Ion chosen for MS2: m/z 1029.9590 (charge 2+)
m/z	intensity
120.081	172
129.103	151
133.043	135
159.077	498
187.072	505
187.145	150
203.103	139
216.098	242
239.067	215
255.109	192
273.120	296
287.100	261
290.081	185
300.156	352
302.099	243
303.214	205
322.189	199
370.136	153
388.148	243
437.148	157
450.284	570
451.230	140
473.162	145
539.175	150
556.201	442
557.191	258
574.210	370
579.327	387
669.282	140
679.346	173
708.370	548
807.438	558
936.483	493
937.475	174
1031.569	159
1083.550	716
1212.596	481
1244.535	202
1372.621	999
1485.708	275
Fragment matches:
* 303.21 = y2
* 450.28 = y3
* 579.33 = y4
* 708.37 = y5
* 807.44 = y6
* 936.48 = y7
* 1083.55 = y8
* 1212.60 = y9
* 1372.62 = y10
* 1485.71 = y11
* 187.07 = b2
* 302.10 = b3
* 473.16 = b5
* 574.21 = b6
* 129.10 = y1-H2O
* 556.20 = b6-H2O
* 557.19 = b6-NH3
* 669.28 = b7-H2O
* 159.08 = a2
* 216.10 = int NT
* 255.11 = int GNT-H2O
* 273.12 = int GNT
* 287.10 = int DGN
* 290.08 = int C(cam)E
* 388.15 = int DGNT
* 437.15 = int C(cam)EF
* 120.08 = immonium F
* 133.04 = immonium C(cam)
Possible identities:
- DADGNTLC(cam)EFEVEEFRK (very high)
Elemental formula: C87H131N23O33S
Monoisotopic mass: 2057.9000 Da
Matched intensity: 82%
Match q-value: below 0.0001
Protein: 3-isopropylmalate dehydratase (leu-2, Q7RZ87)
Position in protein: 692-708
Protein's organism: Neurospora crassa
Neutral mass: 2057.903 Da
Order not shown by the fragments: D1-A2, G4-N5, R16-K17

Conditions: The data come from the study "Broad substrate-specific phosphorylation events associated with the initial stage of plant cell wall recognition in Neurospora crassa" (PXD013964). Taxon: Neurospora crassa. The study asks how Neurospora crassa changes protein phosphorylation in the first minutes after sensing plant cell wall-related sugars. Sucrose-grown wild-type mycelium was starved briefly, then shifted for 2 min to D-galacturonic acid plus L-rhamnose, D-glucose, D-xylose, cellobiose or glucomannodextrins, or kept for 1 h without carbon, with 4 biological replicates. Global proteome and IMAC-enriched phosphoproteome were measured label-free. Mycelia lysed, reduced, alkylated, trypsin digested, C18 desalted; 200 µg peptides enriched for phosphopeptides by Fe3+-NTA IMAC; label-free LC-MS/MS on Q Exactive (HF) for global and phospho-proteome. The protein sample was treated with trypsin for digestion.